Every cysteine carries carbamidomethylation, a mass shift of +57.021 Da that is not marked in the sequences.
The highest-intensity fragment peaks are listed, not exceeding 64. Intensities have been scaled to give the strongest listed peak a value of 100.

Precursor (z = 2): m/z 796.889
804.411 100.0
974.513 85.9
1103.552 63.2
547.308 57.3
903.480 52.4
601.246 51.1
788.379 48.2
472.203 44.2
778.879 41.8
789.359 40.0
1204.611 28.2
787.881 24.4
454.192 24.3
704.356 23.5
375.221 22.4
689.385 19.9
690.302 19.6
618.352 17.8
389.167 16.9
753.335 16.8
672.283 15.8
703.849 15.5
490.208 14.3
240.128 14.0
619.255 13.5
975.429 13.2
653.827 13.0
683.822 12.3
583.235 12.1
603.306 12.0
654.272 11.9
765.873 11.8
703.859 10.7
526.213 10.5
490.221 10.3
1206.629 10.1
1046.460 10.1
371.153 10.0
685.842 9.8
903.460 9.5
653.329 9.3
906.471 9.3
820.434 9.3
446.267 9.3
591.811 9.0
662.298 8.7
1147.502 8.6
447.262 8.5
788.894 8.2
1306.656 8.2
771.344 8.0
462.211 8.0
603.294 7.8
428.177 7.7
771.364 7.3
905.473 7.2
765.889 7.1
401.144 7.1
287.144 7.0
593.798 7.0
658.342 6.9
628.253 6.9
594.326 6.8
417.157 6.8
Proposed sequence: GETTTEAVDAATAEKV (confidence 99%)
Modifications: none | Calculated mass: 1591.7577 Da | Matched intensity: 68% | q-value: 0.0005 | Protein's organism: Streptococcus sp. | Measured neutral mass: 1591.763 Da | Specificity: one end was not made by the enzyme
Fragment matches: b(4)-18 371.153 | y(3) 375.221 | b(4) 389.167 | y(4) 446.267 | b(5)-18 472.203 | b(5) 490.221 | y(5) 547.308 | y(12)-18(2+) 593.798 | b(6)-18 601.246 | y(6) 618.352 | b(6) 619.255 | y(13)(2+) 653.329 | y(13)(2+) M+1 653.827 | a(7) 662.298 | b(7)-18 672.283 | y(7) 689.385 | b(7) 690.302 | y(14)(2+) 703.859 | b(8)-18 771.344 | p-18(2+) 787.881 | p-17(2+) 788.379 | b(8) 789.359 | y(8) 804.411 | y(9) 903.480 | y(10) 974.513 | b(10) 975.429 | b(11) 1046.460 | y(11) 1103.552 | b(12) 1147.502 | y(12) 1204.611

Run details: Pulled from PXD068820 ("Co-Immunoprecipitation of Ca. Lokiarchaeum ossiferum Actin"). Organism(s): Candidatus Lokiarchaeum ossiferum. The sample: material: formaldehyde-crosslinked cell lysate; treatment: anti-Lokiactin antibody pull-down; extract: immunoprecipitation, on-bead digest. Digest: trypsin. The instrument in this experiment was timsTOF HT.